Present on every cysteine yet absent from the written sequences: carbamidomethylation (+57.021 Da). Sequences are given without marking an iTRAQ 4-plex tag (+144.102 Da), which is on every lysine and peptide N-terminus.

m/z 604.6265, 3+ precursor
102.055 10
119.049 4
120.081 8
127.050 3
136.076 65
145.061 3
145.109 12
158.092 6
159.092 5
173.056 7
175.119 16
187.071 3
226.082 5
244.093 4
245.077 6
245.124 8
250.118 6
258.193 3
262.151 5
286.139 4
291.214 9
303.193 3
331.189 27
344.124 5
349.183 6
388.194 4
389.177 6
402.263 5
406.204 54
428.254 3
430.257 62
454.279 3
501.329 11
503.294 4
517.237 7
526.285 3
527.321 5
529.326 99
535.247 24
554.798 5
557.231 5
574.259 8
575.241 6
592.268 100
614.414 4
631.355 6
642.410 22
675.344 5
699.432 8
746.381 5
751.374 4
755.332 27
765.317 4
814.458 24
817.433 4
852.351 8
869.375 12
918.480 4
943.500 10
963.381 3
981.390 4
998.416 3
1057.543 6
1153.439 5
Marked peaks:
175.119  y1 +R
262.151  y2 +S
349.183  y3 +S
406.204  y4 +G
535.247  y5 +E
592.268  y6 +G
755.332  y7 +Y
869.375  y8 +N
998.416  y9 +E
557.231  y10^2+ +D
331.189  b1 +W
430.257  b2 +V
529.326  b3 +V
642.410  b4 +I
699.432  b5 +G
814.458  b6 +D
943.500  b7 +E
1057.543  b8 +N
158.092  y1-17
245.124  y2-17
388.194  y4-18
389.177  y4-17
517.237  y5-18
574.259  y6-18
575.241  y6-17
852.351  y8-17
981.390  y9-17
1153.439  y11-17
303.193  a1
402.263  a2
501.329  a3
614.414  a4
127.050  internal GS-18
145.061  internal GS
173.056  internal GD
187.071  internal GE
226.082  internal EN-18
244.093  internal EN
245.077  internal DE
286.139  internal IGD
102.055  E immonium
136.076  Y immonium
159.092  W immonium
145.109  whole tag
First choice: WVVIGDENYGEGSSR, 99%
Modified residues: only the fixed ones
Chemical formula: C76[13C]3H118N21[15N]O27
Theoretical neutral mass: 1810.8608 Da
Source protein: Aconitate hydratase, mitochondrial (Aco2, Q99KI0)
Position in protein: 657-671

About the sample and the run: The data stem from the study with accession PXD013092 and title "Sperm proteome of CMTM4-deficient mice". Sample: Mus musculus. Conditions of this sample: material: sperm; itraq mix: Cmtm4 knockout and wild type. Digestion protease: trypsin. Data were collected on Q Exactive.